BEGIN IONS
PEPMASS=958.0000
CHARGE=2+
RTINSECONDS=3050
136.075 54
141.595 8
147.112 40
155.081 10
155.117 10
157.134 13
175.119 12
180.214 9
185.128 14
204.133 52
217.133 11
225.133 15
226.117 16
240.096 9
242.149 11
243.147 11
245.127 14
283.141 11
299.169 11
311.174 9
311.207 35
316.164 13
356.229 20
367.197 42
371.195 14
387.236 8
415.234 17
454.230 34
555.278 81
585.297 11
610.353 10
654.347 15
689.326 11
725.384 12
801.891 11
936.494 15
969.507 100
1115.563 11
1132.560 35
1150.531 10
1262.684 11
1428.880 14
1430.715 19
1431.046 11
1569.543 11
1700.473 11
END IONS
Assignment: (carb)-KALEGLQYPFAVTSYGK
How sure: very strong, 99%
Close rivals: nothing close
Calculated monoisotopic mass: 1913.9887 Da; Precursor mass error: -1.7 ppm; Backbone bonds with an ion: 12 of 16; Organism: Homo sapiens; Observed mass: 1913.985 Da
Fragment assignments: y9 (969.507), y5 (555.278), imm(Y) (136.075), y2 (204.133), y3 (367.197), y1 (147.112), y10 (1132.560), y4 (454.230), b3 (356.229), y13 (1430.715), internal-PFAV (415.234), b2-NH3 (226.117), y6 (654.347), b2-H2O (225.133), internal-AL (185.128), internal-PF (245.127), internal-ALEG (371.195), internal-PFA (316.164), internal-AL-CO (157.134), y7 (725.384), internal-LQ (242.149), b2 (243.147), internal-GLQ (299.169), internal-PF-CO (217.133)

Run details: Taxonomy: Homo sapiens. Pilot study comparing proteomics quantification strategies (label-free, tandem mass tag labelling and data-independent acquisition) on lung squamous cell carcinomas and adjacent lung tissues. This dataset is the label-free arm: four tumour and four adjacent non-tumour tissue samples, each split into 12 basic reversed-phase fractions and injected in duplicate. Conditions of this sample: material: lung tissue; clinical group: lung squamous cell carcinoma tumor; method: label-free LC-MS/MS, Q Exactive, basic reversed-phase fractionation; fraction: bRPLC fraction 12. Enzymatic digestion was performed using trypsin. Fragmentation was done with HCD.